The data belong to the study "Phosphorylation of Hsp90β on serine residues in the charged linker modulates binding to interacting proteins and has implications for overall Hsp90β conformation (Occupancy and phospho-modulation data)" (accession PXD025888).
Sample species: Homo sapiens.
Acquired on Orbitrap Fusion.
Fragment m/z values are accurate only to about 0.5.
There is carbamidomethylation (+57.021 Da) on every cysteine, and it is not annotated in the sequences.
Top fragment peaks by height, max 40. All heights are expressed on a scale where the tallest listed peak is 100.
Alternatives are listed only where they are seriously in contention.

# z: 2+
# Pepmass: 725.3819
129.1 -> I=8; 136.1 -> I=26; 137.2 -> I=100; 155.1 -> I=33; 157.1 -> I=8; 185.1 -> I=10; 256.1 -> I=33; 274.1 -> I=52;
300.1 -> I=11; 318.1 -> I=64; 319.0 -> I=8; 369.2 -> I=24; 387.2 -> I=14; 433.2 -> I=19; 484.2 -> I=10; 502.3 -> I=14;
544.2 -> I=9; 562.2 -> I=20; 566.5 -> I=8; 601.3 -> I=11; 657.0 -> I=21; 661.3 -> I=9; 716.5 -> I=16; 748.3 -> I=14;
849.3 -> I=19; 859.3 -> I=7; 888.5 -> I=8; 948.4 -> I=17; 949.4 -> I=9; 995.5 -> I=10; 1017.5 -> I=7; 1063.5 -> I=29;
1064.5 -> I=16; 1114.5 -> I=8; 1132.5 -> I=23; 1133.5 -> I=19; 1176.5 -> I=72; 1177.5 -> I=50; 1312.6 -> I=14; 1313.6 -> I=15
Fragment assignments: 155.1 y(1), 318.1 y(2), 433.2 y(3), 562.2 y(4), 661.3 y(5), 748.3 y(6), 849.3 y(7), 948.4 y(8), 1063.5 y(9), 1176.5 y(10), 1312.6 y(11), 657.0 y(11)++, 274.1 b(2), 387.2 b(3), 502.3 b(4), 601.3 b(5), 888.5 b(8), 1017.5 b(9), 1132.5 b(10), 137.2 y(1)-H2O, 300.1 y(2)-H2O, 544.2 y(4)-H2O, 256.1 b(2)-H2O, 369.2 b(3)-H2O, 484.2 b(4)-H2O, 1114.5 b(10)-H2O, 716.5 precursor-H2O++, 136.1 imm. Y, 949.4 y(8) isotope, 1064.5 y(9) isotope, 1133.5 b(10) isotope, 1177.5 y(10) isotope
Hits:
- HK[Label:13C(6)15N(2)]LDVTSVEDYK[Label:13C(6)15N(2)]	secure
Modifications: a heavy SILAC label on K2 and a heavy SILAC label on K12 | Molecular formula: C51[13C]12H100N12[15N]4O22 | Backbone bonds with an ion: 11 of 11 | Protein: T-complex protein 1 subunit epsilon (CCT5, P48643) | Position in protein: 264-275 | Protein's organism: Homo sapiens | Residues the ladder does not order: none